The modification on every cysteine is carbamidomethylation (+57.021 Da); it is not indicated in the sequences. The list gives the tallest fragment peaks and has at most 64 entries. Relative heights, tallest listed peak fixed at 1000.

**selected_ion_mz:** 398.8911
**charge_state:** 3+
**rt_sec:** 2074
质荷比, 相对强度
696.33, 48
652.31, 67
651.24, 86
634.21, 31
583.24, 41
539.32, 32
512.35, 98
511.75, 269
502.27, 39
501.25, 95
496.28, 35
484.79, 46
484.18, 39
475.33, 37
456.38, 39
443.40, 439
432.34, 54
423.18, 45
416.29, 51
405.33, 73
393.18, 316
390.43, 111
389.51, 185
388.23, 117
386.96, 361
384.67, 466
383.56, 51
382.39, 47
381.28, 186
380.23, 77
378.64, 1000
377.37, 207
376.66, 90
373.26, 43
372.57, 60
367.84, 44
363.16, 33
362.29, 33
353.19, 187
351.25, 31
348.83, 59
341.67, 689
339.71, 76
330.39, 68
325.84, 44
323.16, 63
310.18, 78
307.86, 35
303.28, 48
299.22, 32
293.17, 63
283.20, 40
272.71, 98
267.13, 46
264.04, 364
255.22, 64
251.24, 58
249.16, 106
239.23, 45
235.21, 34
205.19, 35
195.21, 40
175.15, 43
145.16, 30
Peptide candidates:
1) (+43.01)-EHLLDQLKR (0.80)
Annotated peaks: 175.15 y1, 272.71 y4^2, 303.28 y2, 310.18 b2, 341.67 y8^3, 381.28 b6-18^2, 386.96 y6^2, 393.18 p-18^3, 416.29 y3, 423.18 b3, 443.40 y7^2, 511.75 y8^2, 651.24 b5

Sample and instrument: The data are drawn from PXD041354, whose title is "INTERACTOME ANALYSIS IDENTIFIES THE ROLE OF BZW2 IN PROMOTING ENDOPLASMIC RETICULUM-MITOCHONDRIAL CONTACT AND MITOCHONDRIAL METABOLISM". Material from Homo sapiens was analysed. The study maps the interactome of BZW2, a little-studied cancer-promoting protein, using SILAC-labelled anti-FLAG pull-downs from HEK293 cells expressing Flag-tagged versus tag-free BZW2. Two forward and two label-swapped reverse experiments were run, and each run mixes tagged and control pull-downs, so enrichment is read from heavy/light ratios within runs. The sample: strain: HEK293; material: cells; genotype: stable BZW2 expression; extract: anti-FLAG immunoprecipitation. Proteins were digested with trypsin. Measured on Orbitrap Fusion (CID). Fragment masses are of low resolution, good to about 0.5 m/z.